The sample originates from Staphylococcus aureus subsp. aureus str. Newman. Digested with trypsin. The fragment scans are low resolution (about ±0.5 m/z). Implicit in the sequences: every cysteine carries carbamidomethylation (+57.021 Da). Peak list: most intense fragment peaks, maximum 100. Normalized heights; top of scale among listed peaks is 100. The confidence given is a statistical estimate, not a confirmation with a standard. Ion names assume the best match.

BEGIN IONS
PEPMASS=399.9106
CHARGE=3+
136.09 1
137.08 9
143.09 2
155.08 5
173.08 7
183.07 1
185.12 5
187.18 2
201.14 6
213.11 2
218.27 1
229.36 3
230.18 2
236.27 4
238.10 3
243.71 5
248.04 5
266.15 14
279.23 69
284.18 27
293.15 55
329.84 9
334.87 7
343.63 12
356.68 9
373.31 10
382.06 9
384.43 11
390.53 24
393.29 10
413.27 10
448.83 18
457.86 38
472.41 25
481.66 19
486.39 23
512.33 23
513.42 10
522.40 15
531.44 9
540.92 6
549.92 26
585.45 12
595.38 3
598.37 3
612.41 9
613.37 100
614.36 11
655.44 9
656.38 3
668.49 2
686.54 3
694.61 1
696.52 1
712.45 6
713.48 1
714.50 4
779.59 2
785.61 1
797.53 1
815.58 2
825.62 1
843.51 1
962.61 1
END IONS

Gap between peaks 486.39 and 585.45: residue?
Observed 99.06, residue mass 99.07, matched to valine (V).

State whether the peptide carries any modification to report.
Yes, the following: a heavy SILAC label on K2 and a heavy SILAC label on K10.

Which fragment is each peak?
613.37 -> y(5), 293.15 -> b(5)++, 457.86 -> b(8)++, 284.18 -> y(2), 549.92 -> y(9)++, 486.39 -> b(4), 512.33 -> y(4), 481.66 -> y(8)++, 448.83 -> b(8)-H2O++, 522.40 -> b(9)++, 266.15 -> y(2)-H2O, 585.45 -> b(5), 343.63 -> b(6)++, 384.43 -> b(7)-H2O++, 614.36 -> y(5) 13C, 413.27 -> y(3), 513.42 -> y(4) 13C, 373.31 -> b(3), 393.29 -> b(7)++, 137.08 -> y(1)-H2O, 356.68 -> y(6)++, 334.87 -> b(6)-H2O++, 540.92 -> y(9)-H2O++, 712.45 -> y(6), 155.08 -> y(1), 243.71 -> b(4)++, 236.27 -> b(2), 595.38 -> y(5)-H2O, 686.54 -> b(6), 187.18 -> b(3)++, 668.49 -> b(6)-H2O, 962.61 -> y(8), 713.48 -> y(6) 13C, 785.61 -> b(7)

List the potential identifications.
{"VK[Label:13C(6)15N(2)]HLVTVEEK[Label:13C(6)15N(2)]": "99%"}

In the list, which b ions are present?
b2, b3, b4, b5, b6, b7, b8 and b9.

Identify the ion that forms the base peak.
Peak m/z 613.37 -> y(5): the last 5 residues (TVEEK), charge 1+.